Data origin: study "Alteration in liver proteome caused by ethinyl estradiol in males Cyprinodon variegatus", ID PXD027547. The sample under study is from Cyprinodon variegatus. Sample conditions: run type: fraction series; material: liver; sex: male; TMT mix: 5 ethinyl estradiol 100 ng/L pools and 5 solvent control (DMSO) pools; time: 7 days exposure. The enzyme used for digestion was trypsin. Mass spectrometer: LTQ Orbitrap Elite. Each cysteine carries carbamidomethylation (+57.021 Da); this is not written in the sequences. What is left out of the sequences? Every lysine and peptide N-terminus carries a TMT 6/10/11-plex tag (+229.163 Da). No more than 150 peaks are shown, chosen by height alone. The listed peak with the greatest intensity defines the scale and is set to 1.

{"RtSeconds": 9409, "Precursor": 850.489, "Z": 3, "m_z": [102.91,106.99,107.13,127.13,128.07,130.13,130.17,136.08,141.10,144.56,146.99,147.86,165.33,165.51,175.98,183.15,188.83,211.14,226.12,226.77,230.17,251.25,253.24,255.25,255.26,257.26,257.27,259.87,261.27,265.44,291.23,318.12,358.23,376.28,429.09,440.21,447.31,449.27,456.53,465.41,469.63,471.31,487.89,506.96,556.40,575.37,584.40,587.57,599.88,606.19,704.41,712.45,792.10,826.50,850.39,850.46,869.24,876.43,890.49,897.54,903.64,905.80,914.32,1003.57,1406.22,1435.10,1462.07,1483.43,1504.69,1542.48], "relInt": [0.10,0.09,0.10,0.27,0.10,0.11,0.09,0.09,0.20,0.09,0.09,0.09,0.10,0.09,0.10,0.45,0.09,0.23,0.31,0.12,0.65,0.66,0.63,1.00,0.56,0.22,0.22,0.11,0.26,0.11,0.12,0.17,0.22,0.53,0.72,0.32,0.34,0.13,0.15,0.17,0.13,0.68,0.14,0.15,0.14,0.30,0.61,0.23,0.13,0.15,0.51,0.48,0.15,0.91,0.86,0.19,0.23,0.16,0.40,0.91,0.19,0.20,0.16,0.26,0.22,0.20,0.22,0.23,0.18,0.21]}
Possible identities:
* QLLQNAPAGVDPIIWEQAK [99%]
Share of listed intensity explained: 40% | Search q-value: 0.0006 | Taxon: Cyprinodon variegatus | Neutral mass: 2548.445 Da | Order not fixed by the main ion series: P7-I13
Peak labels: [(127.13, "tag reporter"), (130.13, "tag reporter"), (226.12, "internal PAG"), (230.17, "cleaved tag"), (358.23, "b1"), (376.28, "y1"), (440.21, "internal PAGVD"), (447.31, "y2"), (471.31, "b2"), (556.40, "a3"), (575.37, "y3"), (584.40, "b3"), (704.41, "y4"), (712.45, "b4"), (826.50, "b5"), (890.49, "y5"), (897.54, "b6"), (1003.57, "y6")]